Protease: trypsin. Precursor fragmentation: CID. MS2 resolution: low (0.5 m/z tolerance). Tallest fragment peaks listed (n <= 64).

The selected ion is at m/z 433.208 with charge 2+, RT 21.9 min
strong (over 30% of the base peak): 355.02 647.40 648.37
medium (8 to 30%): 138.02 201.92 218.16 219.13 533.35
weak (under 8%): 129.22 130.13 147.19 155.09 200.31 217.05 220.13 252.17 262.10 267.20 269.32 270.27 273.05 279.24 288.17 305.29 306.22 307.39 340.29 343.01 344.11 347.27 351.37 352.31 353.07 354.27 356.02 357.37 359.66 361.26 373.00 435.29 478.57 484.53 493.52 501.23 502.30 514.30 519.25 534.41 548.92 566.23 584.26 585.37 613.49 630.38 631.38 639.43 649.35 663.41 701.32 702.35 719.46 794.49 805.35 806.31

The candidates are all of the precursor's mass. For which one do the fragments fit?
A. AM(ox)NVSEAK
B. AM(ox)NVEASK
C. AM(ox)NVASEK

Choose A, AM(ox)NVSEAK. b and y ion matches: 10 for A, 8 for B and 7 for C.

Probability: 0.99
Ion assignments:
129.22	y1-H2O
147.19	y1
218.16	y2
219.13	b2
267.20	y5++
347.27	y3
501.23	b5-H2O
519.25	b5
533.35	y5
534.41	y5 isotope
647.40	y6
702.35	b7-NH3
719.46	b7
794.49	y7